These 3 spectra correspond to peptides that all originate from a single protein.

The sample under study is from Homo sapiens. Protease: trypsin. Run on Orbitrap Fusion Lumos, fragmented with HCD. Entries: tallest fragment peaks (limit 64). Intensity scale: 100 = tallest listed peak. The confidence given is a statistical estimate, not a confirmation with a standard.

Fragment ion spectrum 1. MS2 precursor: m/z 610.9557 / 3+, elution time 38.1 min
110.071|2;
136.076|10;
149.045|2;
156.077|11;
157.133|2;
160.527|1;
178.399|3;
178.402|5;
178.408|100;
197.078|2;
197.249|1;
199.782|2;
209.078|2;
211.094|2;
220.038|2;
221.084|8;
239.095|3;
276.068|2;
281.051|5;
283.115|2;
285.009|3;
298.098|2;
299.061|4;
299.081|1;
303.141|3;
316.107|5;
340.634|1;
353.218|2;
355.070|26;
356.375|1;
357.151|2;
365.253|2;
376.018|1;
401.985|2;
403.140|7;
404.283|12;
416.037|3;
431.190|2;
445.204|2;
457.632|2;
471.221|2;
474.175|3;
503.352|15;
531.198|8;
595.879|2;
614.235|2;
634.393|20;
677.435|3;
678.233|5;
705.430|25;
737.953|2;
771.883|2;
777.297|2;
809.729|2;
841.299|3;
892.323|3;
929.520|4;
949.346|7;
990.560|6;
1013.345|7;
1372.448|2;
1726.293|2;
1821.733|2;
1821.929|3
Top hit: [TMTpro]-VVMALGDYM[Oxidation]GASC[Carbamidomethyl]H
Estimated probability: 0.99
Assignments: 110.071 (imm(H)); 136.076 (imm(Y)); 156.077 (y1); 298.098 (y2-18); 316.107 (y2); 403.140 (y3); 404.283 (b1); 474.175 (y4); 503.352 (b2); 531.198 (y5); 614.235 (y6-64); 634.393 (b3); 677.435 (a4); 678.233 (y6); 705.430 (b4); 777.297 (y7-64); 841.299 (y7); 892.323 (y8-64); 949.346 (y9-64); 990.560 (b7); 1013.345 (y9)

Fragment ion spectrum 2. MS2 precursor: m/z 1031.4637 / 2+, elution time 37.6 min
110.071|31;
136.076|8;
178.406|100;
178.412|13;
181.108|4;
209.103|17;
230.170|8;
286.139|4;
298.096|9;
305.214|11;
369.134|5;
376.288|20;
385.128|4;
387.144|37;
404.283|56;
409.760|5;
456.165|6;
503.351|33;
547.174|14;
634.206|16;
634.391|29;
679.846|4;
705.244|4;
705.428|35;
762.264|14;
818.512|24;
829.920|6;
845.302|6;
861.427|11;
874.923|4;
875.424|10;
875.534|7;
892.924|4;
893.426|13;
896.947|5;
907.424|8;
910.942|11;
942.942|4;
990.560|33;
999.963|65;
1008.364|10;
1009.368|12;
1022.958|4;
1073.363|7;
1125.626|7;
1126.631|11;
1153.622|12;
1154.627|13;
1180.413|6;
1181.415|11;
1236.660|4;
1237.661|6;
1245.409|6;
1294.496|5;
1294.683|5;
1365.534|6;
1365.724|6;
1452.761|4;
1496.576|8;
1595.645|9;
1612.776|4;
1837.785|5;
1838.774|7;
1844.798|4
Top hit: [TMTpro]-VVMALGDYM[Oxidation]GASC[Carbamidomethyl]HAC[Carbamidomethyl]
Estimated probability: 0.99
Assignments: 110.071 (imm(H)); 136.076 (imm(Y)); 181.108 (internal HA-28); 209.103 (internal HA); 286.139 (internal LGD); 298.096 (internal C[Carbamidomethyl]H); 305.214 (cleaved tag); 369.134 (y3-18); 376.288 (a1); 385.128 (internal SC[Carbamidomethyl]H); 387.144 (y3); 404.283 (b1); 456.165 (internal ASC[Carbamidomethyl]H); 503.351 (b2); 547.174 (y4); 634.206 (y5); 634.391 (b3); 705.244 (y6); 705.428 (b4); 762.264 (y7); 818.512 (b5); 845.302 (y8-64); 875.534 (b6); 990.560 (b7); 1008.364 (y9-64); 1009.368 (y9-64 isotope); 1125.626 (a8); 1153.622 (b8); 1154.627 (b8 isotope); 1180.413 (y11-64); 1236.660 (b9-64); 1237.661 (b9-64 isotope)

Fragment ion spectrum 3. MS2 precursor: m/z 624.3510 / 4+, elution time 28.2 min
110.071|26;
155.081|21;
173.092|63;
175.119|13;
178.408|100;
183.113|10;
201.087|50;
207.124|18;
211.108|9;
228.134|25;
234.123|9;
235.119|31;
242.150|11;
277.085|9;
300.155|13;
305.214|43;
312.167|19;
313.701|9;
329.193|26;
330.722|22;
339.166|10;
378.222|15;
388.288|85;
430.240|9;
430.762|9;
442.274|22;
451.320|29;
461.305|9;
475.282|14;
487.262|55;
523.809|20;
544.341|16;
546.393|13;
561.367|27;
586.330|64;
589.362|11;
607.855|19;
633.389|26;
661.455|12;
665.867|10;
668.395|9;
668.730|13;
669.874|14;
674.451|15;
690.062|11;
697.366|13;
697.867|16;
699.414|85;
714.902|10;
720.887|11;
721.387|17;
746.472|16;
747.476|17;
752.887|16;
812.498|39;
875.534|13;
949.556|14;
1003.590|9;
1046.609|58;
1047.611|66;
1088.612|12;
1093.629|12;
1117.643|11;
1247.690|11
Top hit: AEVQK[TMTpro]LQM[Oxidation]EAPHIIVGTPGR
Estimated probability: 0.99
Assignments: 110.071 (imm(H)); 155.081 (internal PG); 173.092 (a2); 175.119 (y1); 201.087 (b2); 207.124 (internal PH-28); 228.134 (internal VQ); 235.119 (internal PH); 242.150 (internal LQ); 277.085 (internal M[Oxidation]E); 300.155 (b3); 305.214 (cleaved tag); 312.167 (y3-17); 329.193 (y3); 430.240 (y4); 430.762 (b5^2); 475.282 (y9^2); 487.262 (y5); 523.809 (y10^2); 546.393 (internal K[TMTpro]L); 561.367 (internal QK[TMTpro]); 586.330 (y6); 674.451 (internal QK[TMTpro]L); 697.366 (y13^2); 697.867 (y13^2 isotope); 699.414 (y7); 752.887 (y14-17^2); 812.498 (y8); 949.556 (y9); 1046.609 (y10); 1047.611 (y10 isotope); 1117.643 (y11); 1247.690 (precursor^2)

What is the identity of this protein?
Eukaryotic initiation factor 4A-I (EIF4A1, P60842).

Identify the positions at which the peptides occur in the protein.
VVMALGDYMGASCH (119-132), VVMALGDYMGASCHAC (119-134), AEVQKLQMEAPHIIVGTPGR (142-161).

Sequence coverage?
Out of 406 residues, 36; that is 9%.